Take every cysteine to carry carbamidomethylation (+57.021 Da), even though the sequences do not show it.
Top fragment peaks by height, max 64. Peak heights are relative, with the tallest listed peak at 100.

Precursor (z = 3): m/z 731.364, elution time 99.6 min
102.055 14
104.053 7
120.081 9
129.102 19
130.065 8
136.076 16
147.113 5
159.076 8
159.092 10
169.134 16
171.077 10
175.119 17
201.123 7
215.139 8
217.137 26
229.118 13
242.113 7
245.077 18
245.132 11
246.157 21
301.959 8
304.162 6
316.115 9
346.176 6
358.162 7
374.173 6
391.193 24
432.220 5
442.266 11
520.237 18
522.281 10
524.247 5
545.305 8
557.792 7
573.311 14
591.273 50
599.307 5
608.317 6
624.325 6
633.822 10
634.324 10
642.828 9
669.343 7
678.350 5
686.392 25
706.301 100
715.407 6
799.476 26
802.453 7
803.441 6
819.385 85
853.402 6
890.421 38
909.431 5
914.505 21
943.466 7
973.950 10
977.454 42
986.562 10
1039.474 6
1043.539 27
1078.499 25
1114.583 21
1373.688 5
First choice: KAEIMLLDEATSALDAESER
Conf.: 99%
PTMs: none
Monoisotopic mass: 2191.0678 Da
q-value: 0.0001
Residues whose order the peaks leave open: K1-I4
Matched peaks:
mz,ion
102.055,Imm-E
104.053,Imm-M
159.076,int(SA)
175.119,y1
201.123,int(LD-CO)
229.118,int(LD)
245.077,int(DE)
304.162,y2
316.115,int(DEA)
358.162,int(LDE)
391.193,y3
442.266,b4
520.237,y4
522.281,b9++
557.792,b10++
573.311,b5
591.273,y5
599.307,b11-H2O++
608.317,b11++
642.828,b12-H2O++
678.350,b13-H2O++
686.392,b6
706.301,y6
799.476,b7
819.385,y7
890.421,y8
914.505,b8
977.454,y9
1043.539,b9
1078.499,y10
1114.583,b10
1373.688,b13
Likely co-fragmented peptide: IMEIDDHIGCAMSGLIADAR [z=3] - b2 245.132, y2 246.157, b3 374.173, y4 432.220, y5 545.305, y7 715.407

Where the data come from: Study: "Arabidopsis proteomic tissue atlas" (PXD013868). This sample is of Arabidopsis thaliana origin. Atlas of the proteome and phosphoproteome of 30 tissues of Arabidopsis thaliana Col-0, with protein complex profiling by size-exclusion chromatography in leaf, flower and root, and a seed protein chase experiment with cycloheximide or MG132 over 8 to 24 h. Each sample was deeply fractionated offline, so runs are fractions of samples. Sample details: strain: Columbia-0; genotype: wild type. Protease used: trypsin. Instrument = Q Exactive HF; fragmentation = HCD.